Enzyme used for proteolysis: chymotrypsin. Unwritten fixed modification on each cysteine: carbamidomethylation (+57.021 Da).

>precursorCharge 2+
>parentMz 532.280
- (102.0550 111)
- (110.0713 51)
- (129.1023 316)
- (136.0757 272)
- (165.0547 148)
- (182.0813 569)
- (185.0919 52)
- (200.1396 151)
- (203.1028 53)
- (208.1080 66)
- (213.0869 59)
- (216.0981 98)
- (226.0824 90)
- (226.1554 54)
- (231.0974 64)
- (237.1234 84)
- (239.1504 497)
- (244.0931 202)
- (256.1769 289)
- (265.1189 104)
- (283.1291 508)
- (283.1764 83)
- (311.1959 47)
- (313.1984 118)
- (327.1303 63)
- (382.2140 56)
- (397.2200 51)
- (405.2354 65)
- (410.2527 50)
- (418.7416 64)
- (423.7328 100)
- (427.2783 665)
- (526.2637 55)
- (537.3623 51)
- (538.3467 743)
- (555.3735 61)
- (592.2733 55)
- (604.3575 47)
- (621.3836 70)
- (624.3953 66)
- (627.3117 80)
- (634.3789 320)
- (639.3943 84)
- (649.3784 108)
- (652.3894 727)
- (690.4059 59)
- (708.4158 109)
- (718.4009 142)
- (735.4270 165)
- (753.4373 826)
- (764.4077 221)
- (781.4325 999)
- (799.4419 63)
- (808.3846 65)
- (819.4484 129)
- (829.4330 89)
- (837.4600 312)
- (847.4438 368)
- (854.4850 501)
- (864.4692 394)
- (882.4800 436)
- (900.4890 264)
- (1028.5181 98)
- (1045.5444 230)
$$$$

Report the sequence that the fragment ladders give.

Precursor at m/z 532.280 and 2+, hence neutral mass 1062.545 Da.

y series | from C-terminus | start H2O + H+ (19.018):
y1 182.0813: +163.0635 = Y
y2 283.1291: +101.0478 = T
y? 808.3846: +525.2555 = residues left unassigned
MH+ - last y ion: 255.17 = a gap consistent with R + V

Stepping through the b ions from the N-terminus, beginning from a proton (1.007):
b2 256.1769: +255.1696 = a gap consistent with R + V
b3 313.1984: +57.0215 = G
b4 410.2527: +97.0543 = P
b5 538.3467: +128.0940 = K
b6 652.3894: +114.0427 = N
b7 781.4325: +129.0431 = E
b8 882.4800: +101.0475 = T
From the last b ion to the whole peptide (MH+ - H2O): 163.06 = Y

Sequence with mass gaps: <255.1696>GPKNETY.

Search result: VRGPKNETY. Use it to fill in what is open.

Gap 255.1696 -> VR (255.170)
Peptide mass: 1062.546 Da (calculated).

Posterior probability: 99%
Fragment ions: 102.0550 -> immonium E, 136.0757 -> immonium Y, 182.0813 -> y1, 203.1028 -> internal ET-CO, 213.0869 -> internal ET-H2O, 216.0981 -> internal NE-CO, 226.0824 -> internal NE-H2O, 226.1554 -> internal PK, 231.0974 -> internal ET, 239.1504 -> b2-NH3, 244.0931 -> internal NE, 256.1769 -> b2, 265.1189 -> y2-H2O, 283.1291 -> y2, 283.1764 -> internal GPK, 313.1984 -> b3, 382.2140 -> b7-H2O++, 397.2200 -> internal GPKN, 410.2527 -> b4, 538.3467 -> b5, 624.3953 -> a6, 634.3789 -> b6-H2O, 652.3894 -> b6, 753.4373 -> a7, 764.4077 -> b7-NH3, 781.4325 -> b7, 808.3846 -> y7, 854.4850 -> a8, 864.4692 -> b8-H2O, 882.4800 -> b8